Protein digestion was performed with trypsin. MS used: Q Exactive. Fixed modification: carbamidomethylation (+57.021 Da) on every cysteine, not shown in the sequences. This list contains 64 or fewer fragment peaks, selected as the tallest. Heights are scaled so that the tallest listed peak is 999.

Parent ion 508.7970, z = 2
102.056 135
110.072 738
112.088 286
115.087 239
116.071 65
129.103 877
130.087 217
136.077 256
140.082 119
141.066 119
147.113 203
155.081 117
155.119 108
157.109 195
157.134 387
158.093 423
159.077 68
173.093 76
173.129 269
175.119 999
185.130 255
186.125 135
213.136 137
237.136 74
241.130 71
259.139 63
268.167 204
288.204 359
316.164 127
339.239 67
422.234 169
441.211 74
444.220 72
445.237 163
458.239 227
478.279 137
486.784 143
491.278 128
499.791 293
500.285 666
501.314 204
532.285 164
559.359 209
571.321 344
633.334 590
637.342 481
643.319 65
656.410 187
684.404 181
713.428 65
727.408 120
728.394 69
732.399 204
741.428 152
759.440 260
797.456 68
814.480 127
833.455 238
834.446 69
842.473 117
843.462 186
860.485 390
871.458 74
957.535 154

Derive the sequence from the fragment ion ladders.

The precursor ion (m/z 508.7970, charge 2+) has a neutral mass of 1015.579 Da.

y-ion ladder, read starting at the C-terminus, from H2O plus a proton (19.018):
y1 175.119: +156.101 = R
y ion 559.359: +384.240 = a stretch that the mass alone does not identify
y ion 759.440: +200.081 = a gap that could be A + E
y ion 860.485: +101.045 = T
From: last y ion; to: whole peptide (MH+); difference: 156.10 = R

b ions: N-terminus first, starting mass one proton (1.007):
b ion 458.239: +457.232 = a stretch that the mass alone does not identify
b ion 571.321: +113.082 = L/I
b ion 684.404: +113.083 = L/I
b ion 741.428: +57.024 = G
b ion 842.473: +101.045 = T
How far from the last b ion to MH+ minus water? 156.10 = R

Partial sequence: RT[gap 200.081]LLGTR. L = Leu or Ile.

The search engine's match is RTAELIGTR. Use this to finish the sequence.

200.081: AE, 200.080 by calculation
Calculated mass 1015.577 Da; observed 1015.579 Da.

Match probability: 0.99
Peaks accounted for:
  175.119 y(1)
  500.285 precursor-NH3++
  158.093 y(1)-NH3
  860.485 y(8)
  571.321 b(5)
  499.791 precursor-H2O++
  112.088 Imm-R-NH3
  759.440 y(7)
  458.239 b(4)
  559.359 y(5)
  157.109 y(1)-H2O
  656.410 a(6)
  843.462 y(8)-NH3
  684.404 b(6)
  422.234 y(8)-NH3++
  741.428 b(7)
  102.056 Imm-E
  814.480 a(8)
  316.164 y(3)-NH3
  842.473 b(8)
  441.211 b(4)-NH3
  241.130 b(2)-NH3
  713.428 a(7)
  259.139 y(2)-NH3